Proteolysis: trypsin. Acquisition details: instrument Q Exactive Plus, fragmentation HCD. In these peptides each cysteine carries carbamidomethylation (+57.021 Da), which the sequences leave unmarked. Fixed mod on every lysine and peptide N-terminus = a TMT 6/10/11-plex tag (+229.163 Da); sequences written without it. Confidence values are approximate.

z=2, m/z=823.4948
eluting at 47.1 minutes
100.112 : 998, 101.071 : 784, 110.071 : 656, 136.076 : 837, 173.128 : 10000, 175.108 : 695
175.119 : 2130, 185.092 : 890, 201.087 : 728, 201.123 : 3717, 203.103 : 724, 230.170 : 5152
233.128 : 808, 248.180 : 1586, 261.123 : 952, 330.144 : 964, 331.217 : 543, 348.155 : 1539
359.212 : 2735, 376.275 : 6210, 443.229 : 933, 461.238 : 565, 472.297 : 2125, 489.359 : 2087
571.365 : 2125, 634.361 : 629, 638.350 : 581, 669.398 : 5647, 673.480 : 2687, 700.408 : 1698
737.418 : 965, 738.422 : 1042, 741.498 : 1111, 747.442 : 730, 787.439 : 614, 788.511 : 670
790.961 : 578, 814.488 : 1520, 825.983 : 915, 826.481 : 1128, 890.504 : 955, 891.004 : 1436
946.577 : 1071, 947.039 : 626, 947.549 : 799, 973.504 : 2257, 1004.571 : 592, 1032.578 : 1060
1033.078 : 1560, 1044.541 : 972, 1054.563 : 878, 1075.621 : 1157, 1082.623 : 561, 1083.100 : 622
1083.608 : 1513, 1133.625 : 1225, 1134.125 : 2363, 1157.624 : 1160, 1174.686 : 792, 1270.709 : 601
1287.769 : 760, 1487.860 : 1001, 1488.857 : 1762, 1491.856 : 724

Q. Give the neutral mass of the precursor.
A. 1644.975 Da, calculated as (m/z − 1.00728) × 2.

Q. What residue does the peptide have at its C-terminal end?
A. It is lysine (K).

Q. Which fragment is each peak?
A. 376.275 y1 | 230.170 whole tag | 359.212 b1 | 673.480 y4 | 973.504 b7 | 472.297 b2 | 571.365 b3 | 489.359 y2 | 700.408 b4 | 814.488 parent-H2O²⁺ | 1157.624 b9 | 1075.621 y8 | 946.577 y7 | 1044.541 b8 | 1174.686 y9 | 1287.769 y10 | 788.511 y5 | 787.439 b5 | 1270.709 b10 | 331.217 a1

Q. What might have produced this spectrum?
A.
1. ELVESADALLK | very strong

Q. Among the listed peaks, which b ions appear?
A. b1, b2, b3, b4, b5, b7, b8, b9 and b10.

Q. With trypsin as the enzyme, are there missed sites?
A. No missed cleavages.

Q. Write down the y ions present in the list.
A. y1, y2, y4, y5, y7, y8, y9 and y10.

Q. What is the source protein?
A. histidine kinase (DQK91_17840, A0A6P1ZEA3), residues 151 to 161; the same sequence is also encoded elsewhere (other genes: 1).